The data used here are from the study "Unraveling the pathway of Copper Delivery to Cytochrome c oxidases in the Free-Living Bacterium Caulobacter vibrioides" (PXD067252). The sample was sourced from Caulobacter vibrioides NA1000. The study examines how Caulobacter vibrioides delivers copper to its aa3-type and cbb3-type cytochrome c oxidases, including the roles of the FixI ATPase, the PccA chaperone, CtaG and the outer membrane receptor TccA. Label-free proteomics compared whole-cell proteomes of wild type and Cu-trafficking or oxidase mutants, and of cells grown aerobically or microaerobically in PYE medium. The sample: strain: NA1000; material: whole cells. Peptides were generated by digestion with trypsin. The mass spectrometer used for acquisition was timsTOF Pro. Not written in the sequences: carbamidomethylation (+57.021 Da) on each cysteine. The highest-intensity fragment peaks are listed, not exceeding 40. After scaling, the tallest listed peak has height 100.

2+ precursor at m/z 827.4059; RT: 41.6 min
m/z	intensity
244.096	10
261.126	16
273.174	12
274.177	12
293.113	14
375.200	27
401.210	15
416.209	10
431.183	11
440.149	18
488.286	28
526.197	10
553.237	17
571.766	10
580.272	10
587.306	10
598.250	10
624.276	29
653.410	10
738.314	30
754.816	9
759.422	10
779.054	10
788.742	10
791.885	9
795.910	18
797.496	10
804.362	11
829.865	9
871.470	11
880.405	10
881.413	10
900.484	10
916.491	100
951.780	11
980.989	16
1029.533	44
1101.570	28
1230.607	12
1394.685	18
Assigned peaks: 375.200 [y3] | 488.286 [y4] | 916.491 [y8] | 1101.570 [y10] | 1230.607 [y11] | 261.126 [b2] | 553.237 [b4] | 624.276 [b5] | 738.314 [b6] | 401.210 [y7-H2O++] | 293.113 [int YE] | 440.149 [int M[Oxidation]YE]
Best candidate: LM[Oxidation]YEANPMSLLAER - 99%
PTMs: oxidation on M2 | Chemical formula: C71H116N18O23S2 | Theoretical neutral mass: 1652.7902 Da | Intensity explained: 49% | Backbone bonds with an ion: 7 of 13 | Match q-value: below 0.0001 | Protein match: Fructose-1,6-bisphosphatase class 1 (fbp, Q9A8G9) | Precursor neutral mass: 1652.797 Da | Residues the ladder does not order: L1-M2, P7-L10, A12-R14